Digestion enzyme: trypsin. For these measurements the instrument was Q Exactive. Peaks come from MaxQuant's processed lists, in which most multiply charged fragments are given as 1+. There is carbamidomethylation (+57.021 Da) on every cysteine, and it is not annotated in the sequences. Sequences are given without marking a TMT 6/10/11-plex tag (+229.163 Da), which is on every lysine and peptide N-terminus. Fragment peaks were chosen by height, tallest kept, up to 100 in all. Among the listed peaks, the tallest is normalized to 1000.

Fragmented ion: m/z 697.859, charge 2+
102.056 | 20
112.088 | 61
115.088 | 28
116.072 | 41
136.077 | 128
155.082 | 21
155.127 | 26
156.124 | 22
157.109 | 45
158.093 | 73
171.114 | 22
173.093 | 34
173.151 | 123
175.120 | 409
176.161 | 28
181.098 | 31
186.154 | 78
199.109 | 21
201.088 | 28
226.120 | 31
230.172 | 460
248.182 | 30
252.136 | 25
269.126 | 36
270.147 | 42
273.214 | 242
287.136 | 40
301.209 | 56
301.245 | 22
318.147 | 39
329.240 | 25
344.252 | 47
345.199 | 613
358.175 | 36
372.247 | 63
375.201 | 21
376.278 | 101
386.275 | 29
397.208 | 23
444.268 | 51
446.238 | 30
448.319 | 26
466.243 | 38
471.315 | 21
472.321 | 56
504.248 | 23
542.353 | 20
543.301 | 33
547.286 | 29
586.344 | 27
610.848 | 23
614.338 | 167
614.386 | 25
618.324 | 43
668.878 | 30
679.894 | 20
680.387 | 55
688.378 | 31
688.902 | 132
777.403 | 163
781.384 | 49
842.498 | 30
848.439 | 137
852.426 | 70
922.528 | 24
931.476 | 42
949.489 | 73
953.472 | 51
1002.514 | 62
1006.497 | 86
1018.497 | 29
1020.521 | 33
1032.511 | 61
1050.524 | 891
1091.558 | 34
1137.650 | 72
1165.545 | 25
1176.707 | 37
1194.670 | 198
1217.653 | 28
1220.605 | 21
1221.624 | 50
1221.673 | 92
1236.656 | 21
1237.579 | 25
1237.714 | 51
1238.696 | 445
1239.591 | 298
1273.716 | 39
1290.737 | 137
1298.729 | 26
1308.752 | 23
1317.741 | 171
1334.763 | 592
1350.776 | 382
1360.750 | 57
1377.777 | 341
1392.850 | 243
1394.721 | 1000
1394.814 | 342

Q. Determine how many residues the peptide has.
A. Peptide length = 11 residues.

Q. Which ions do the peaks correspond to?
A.
- 175.12: y(1)
- 375.20: y(3)
- 446.24: y(4)
- 547.29: y(5)
- 618.32: y(6)
- 781.38: y(7)
- 852.43: y(8)
- 953.47: y(9)
- 1050.52: y(10)
- 345.20: b(1)
- 543.30: b(3)
- 614.34: b(4)
- 777.40: b(5)
- 848.44: b(6)
- 949.49: b(7)
- 1020.52: b(8)
- 1091.56: b(9)
- 1220.61: b(10)
- 157.11: y(1)-H2O
- 158.09: y(1)-NH3
- 287.14: y(2)-NH3
- 358.18: y(3)-NH3
- 1032.51: y(10)-H2O
- 931.48: b(7)-H2O
- 1002.51: b(8)-H2O
- 586.34: a(4)
- 1394.72: precursor
- 252.14: int. PTA-H2O
- 270.15: int. PTA
- 504.25: int. PTAYA
- 102.06: imm(E)
- 112.09: imm(R-NH3)
- 136.08: imm(Y)
- 230.17: cleaved tag

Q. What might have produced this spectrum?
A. {"DPTAYATAAER": 0.99}

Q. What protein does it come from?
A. Serine protein kinase (prkA, Q0K3C7), residues 31 to 41.